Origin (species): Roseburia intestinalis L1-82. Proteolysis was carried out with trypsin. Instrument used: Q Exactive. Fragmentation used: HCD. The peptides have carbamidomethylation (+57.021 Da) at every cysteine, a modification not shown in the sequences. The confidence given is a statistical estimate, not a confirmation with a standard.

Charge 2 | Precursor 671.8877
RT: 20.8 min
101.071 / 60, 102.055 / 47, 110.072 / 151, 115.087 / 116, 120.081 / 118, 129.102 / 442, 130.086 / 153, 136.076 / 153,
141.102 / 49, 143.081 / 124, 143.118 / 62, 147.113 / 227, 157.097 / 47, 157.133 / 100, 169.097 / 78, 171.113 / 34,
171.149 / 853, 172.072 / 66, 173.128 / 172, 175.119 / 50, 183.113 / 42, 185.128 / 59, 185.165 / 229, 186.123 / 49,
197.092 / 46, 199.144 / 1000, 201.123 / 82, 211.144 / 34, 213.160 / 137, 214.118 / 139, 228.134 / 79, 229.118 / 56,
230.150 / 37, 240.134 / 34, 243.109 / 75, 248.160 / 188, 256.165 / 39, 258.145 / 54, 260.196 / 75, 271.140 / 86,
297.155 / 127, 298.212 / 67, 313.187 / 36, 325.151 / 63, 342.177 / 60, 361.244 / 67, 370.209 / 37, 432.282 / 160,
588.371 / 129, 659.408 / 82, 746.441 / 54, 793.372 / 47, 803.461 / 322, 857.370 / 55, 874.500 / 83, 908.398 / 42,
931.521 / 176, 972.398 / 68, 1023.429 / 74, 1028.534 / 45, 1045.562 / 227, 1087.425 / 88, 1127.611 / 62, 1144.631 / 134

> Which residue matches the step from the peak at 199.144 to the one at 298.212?
The peaks are 99.068 apart, matching valine (V) with residue mass 99.068.

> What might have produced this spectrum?
#1 VVVNGAGSAGVAITK, 99%

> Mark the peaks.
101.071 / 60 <unknown>, 102.055 / 47 <unknown>, 110.072 / 151 <unknown>, 115.087 / 116 <unknown>, 120.081 / 118 <unknown>, 129.102 / 442 <y1-H2O>, 130.086 / 153 <y1-NH3>, 136.076 / 153 <unknown>,
141.102 / 49 <unknown>, 143.081 / 124 <unknown>, 143.118 / 62 <internal VA-CO>, 147.113 / 227 <y1>, 157.097 / 47 <internal GV>, 157.133 / 100 <internal AI-CO>, 169.097 / 78 <unknown>, 171.113 / 34 <internal VA>,
171.149 / 853 <a2>, 172.072 / 66 <internal NG>, 173.128 / 172 <unknown>, 175.119 / 50 <unknown>, 183.113 / 42 <unknown>, 185.128 / 59 <internal AI>, 185.165 / 229 <unknown>, 186.123 / 49 <internal VN-CO>,
197.092 / 46 <unknown>, 199.144 / 1000 <b2>, 201.123 / 82 <unknown>, 211.144 / 34 <unknown>, 213.160 / 137 <unknown>, 214.118 / 139 <internal VN>, 228.134 / 79 <internal AGV>, 229.118 / 56 <unknown>,
230.150 / 37 <y2-H2O>, 240.134 / 34 <unknown>, 243.109 / 75 <internal NGA>, 248.160 / 188 <y2>, 256.165 / 39 <unknown>, 258.145 / 54 <unknown>, 260.196 / 75 <unknown>, 271.140 / 86 <internal VNG>,
297.155 / 127 <unknown>, 298.212 / 67 <b3>, 313.187 / 36 <internal VVN>, 325.151 / 63 <unknown>, 342.177 / 60 <internal VNGA>, 361.244 / 67 <y3>, 370.209 / 37 <internal VVNG>, 432.282 / 160 <y4>,
588.371 / 129 <y6>, 659.408 / 82 <y7>, 746.441 / 54 <y8>, 793.372 / 47 <unknown>, 803.461 / 322 <y9>, 857.370 / 55 <unknown>, 874.500 / 83 <y10>, 908.398 / 42 <unknown>,
931.521 / 176 <y11>, 972.398 / 68 <unknown>, 1023.429 / 74 <unknown>, 1028.534 / 45 <y12-NH3>, 1045.562 / 227 <y12>, 1087.425 / 88 <unknown>, 1127.611 / 62 <y13-NH3>, 1144.631 / 134 <y13>

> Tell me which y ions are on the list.
y1, y2, y3, y4, y6, y7, y8, y9, y10, y11, y12 and y13.

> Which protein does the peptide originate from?
Malic enzyme, NAD binding domain protein (ROSINTL182_06812, C7GA82), residues 189 to 203; the same sequence is also encoded elsewhere (other genes: 1).

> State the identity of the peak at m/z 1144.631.
mz=1144.631; ion=y13; description=the last 13 residues (VNGAGSAGVAITK), charge 1+